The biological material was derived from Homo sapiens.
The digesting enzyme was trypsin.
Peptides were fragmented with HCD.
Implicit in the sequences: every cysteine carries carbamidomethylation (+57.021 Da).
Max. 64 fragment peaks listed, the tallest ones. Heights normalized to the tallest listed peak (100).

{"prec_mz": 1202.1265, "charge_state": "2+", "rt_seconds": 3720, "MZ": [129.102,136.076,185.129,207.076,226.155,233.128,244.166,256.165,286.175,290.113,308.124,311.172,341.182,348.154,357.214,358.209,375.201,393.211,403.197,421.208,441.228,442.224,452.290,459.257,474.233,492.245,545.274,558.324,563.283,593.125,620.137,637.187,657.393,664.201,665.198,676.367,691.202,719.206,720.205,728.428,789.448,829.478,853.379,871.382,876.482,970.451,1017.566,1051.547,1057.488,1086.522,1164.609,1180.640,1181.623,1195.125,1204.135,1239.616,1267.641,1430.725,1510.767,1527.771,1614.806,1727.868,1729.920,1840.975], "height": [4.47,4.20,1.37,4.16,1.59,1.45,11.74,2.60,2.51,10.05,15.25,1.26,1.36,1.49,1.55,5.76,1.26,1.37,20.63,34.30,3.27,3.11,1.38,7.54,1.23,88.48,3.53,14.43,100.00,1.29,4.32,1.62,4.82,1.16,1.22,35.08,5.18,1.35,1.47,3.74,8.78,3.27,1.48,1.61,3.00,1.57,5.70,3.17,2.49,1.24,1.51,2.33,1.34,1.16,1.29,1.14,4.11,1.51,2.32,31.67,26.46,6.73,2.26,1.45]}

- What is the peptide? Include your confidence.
  [Carbamyl]-YTIAALLSPYSYSTTAVVTNPK (confidence 0.99)

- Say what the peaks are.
  y2 244.166
y3 358.209
y4 459.257
y5 558.324
y6 657.393
y7 728.428
y8 829.478
y10 1017.566
y12 1267.641
y13 1430.725
y14 1527.771
y15 1614.806
y17 1840.975
b1 207.076
b2 308.124
b3 421.208
b4 492.245
b5 563.283
b6 676.367
b7 789.448
b8 876.482
y1-18 129.102
y2-18 226.155
y3-17 341.182
b2-18 290.113
b3-18 403.197
b4-18 474.233
b5-18 545.274
a3 393.211
int IA 185.129
int IAA 256.165
int TIA 286.175
int SPY 348.154
int TIAA 357.214
imm. Y 136.076